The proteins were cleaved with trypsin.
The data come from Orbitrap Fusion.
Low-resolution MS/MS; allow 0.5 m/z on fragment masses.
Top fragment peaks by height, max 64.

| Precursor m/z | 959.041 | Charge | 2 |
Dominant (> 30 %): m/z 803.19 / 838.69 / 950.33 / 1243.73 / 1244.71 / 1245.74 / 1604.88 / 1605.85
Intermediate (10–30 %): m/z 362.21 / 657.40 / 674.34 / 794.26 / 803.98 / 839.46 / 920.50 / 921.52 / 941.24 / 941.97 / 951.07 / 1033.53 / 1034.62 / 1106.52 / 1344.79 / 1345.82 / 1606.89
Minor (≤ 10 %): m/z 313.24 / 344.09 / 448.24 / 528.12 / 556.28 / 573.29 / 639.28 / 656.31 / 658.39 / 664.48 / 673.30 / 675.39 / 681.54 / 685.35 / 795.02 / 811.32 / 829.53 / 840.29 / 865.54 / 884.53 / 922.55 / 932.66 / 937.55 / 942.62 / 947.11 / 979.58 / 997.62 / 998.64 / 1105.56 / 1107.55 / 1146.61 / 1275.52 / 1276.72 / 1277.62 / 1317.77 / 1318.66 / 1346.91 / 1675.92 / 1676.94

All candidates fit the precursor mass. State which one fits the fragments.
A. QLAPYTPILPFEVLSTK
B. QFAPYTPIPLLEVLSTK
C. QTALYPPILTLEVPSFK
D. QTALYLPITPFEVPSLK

Choice A, QLAPYTPILPFEVLSTK.

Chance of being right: 0.99
Assigned peaks: y11 = 1243.73 | y11 isotope = 1244.71 | y14 isotope = 1605.85 | y14 2+ = 803.19 | parent-H2O 2+ = 950.33 | y14 = 1604.88 | y15 2+ = 838.69 | y8 = 920.50 | y12 = 1344.79 | y12 isotope = 1345.82 | b6 = 674.34 | b6-NH3 = 657.40 | y8 isotope = 921.52 | y9 = 1033.53 | b3 = 313.24 | b6-H2O = 656.31 | y15-H2O 2+ = 829.53 | b5-NH3 = 556.28 | y15 = 1675.92 | b8 = 884.53 | b6 isotope = 675.39 | b9 = 997.62 | y10 = 1146.61 | b5 = 573.29 | y4 = 448.24 | b9-H2O = 979.58